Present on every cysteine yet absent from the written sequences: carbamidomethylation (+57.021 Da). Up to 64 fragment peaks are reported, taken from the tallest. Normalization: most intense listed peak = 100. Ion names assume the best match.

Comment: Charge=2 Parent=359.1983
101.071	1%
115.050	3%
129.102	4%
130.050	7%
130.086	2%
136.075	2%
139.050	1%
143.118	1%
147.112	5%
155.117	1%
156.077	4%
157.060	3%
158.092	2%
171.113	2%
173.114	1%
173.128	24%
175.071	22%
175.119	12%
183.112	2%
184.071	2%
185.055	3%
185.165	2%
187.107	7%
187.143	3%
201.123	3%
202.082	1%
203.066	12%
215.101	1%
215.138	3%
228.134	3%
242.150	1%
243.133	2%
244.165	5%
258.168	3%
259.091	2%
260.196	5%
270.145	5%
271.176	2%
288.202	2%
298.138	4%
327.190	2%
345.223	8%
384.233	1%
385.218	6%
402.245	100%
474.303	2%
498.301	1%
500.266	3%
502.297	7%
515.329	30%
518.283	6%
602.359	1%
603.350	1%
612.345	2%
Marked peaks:
- 175.119: y1 +R
- 288.202: y2 +I
- 345.223: y3 +G
- 402.245: y4 +G
- 515.329: y5 +I
- 258.168: y5^2+
- 602.359: y6 +S
- 203.066: b2 +DS
- 158.092: y1-NH3
- 271.176: y2-NH3
- 384.233: y4-H2O
- 385.218: y4-NH3
- 498.301: y5-NH3
- 185.055: b2-H2O
- 298.138: b3-H2O
- 175.071: a2
- 115.050: GG internal
- 143.118: IG-CO internal
- 171.113: IG internal
- 173.128: SI-CO internal
- 183.112: SI-H2O internal
- 201.123: SI internal
- 228.134: IGG internal
Hits:
1. DSIGGIR	fair
2. DSLGGLR	speculative
These differ only by I and L, which have the same mass.

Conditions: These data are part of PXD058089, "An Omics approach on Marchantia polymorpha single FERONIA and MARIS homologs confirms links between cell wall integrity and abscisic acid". Sample: Marchantia polymorpha. Experimental condition: run type: fraction series; material: thallus with rhizoids; pooled conditions: Tak-1, Tak-2, Mpfer-1, Mpmri-1; extract: strong cation exchange fractionation; fraction: SCX fraction 5. Proteolysis was carried out with trypsin. Instrument = Q Exactive Plus; fragmentation = HCD.